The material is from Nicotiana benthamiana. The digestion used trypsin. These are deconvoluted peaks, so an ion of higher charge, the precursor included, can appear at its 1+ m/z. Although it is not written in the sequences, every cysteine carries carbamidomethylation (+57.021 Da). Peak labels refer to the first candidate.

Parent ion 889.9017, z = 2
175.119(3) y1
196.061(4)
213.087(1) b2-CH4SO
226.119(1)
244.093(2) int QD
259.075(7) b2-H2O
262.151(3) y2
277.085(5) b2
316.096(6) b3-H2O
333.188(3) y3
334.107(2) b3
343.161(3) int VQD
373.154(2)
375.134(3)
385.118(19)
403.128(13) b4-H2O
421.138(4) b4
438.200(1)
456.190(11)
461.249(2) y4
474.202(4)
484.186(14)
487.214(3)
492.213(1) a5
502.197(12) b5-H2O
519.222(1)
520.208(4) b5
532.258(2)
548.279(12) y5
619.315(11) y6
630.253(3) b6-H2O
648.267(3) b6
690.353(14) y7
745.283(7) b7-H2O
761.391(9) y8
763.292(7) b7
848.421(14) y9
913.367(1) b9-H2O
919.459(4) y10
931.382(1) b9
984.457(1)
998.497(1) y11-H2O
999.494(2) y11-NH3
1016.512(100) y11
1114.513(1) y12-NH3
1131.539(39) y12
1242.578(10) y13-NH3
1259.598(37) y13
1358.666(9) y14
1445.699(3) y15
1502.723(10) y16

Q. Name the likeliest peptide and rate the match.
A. EM[Oxidation]GSVQDPASAAASQASR [very strong]

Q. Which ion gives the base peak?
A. The peak at m/z 1016.512 belongs to y11, i.e. the last 11 residues (PASAAASQASR), charge 1+.

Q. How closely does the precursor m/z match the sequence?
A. The computed m/z is 889.9023; the error is therefore -0.7 ppm.

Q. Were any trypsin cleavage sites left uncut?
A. None.